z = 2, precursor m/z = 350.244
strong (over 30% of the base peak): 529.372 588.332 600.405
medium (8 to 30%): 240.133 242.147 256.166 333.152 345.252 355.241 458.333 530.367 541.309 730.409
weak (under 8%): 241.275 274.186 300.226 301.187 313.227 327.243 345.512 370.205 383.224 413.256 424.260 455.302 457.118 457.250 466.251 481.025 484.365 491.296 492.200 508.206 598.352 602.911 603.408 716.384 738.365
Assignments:
345.25,y3
458.33,y4
529.37,y5
600.41,y6
242.15,b3
355.24,b4
256.17,internal AAI
Plausible peptides:
1. VAAIVVK: strong, 90%
Modified residues: none | Monoisotopic mass: 698.4691 Da | Cleavages seen: 4 of 6 | From protein: Tight junction protein 2 (TJP2, Q9UDY2) | Residues: 111-117 | Species: Homo sapiens | Neutral mass: 698.473 Da | Residues whose order the peaks leave open: V5-K7

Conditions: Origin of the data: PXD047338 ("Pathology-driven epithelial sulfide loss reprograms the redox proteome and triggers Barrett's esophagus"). Taxon: Homo sapiens. Recorded for this sample: material: esophageal biopsy. The protease used was trypsin. The instrument in this experiment was timsTOF Pro 2.